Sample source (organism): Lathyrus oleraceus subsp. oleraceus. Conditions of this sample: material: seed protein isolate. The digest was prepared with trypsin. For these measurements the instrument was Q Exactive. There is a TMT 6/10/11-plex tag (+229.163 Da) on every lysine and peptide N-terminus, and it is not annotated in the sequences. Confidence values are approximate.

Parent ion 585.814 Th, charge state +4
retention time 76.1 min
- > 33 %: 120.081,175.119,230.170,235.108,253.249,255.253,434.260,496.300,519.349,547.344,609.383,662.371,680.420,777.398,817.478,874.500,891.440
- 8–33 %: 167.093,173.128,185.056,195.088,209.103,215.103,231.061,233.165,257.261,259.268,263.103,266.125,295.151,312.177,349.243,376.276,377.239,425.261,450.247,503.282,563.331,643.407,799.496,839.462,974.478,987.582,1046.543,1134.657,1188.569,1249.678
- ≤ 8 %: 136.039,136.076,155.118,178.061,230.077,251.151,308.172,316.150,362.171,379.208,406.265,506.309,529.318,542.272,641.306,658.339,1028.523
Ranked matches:
1. FGLDDNTVDFIGHALALHR: 0.99
Chemical formula: C103[13C]4H163N28[15N]O30 | Monoisotopic mass: 2339.2225 Da | Cleavages seen: 17 of 18 | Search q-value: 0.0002 | Taxon: Pisum sativum | Observed mass: 2339.227 Da
Matched peaks: [(874.500, "y8"), (680.420, "y6"), (434.260, "b2"), (777.398, "b5"), (662.371, "b4"), (547.344, "b3"), (609.383, "y5"), (120.081, "imm. F"), (175.119, "y1"), (817.478, "y7"), (235.108, "internal DF-CO"), (230.170, "intact tag"), (891.440, "b6"), (519.349, "a3"), (496.300, "y4"), (377.239, "b1"), (195.088, "internal GH"), (263.103, "internal DF"), (266.125, "internal GHA"), (167.093, "internal GH-CO"), (312.177, "y2"), (349.243, "a1"), (1249.678, "y11"), (1134.657, "y10"), (425.261, "y3"), (295.151, "y2-NH3"), (987.582, "y9"), (215.103, "internal VD"), (209.103, "internal HA"), (974.478, "b7-H2O"), (1188.569, "b9-H2O"), (231.061, "internal DD"), (316.150, "internal TVD"), (379.208, "internal IGHA"), (251.151, "internal LH"), (362.171, "internal VDF"), (230.077, "internal DN"), (406.265, "a2"), (308.172, "internal IGH")]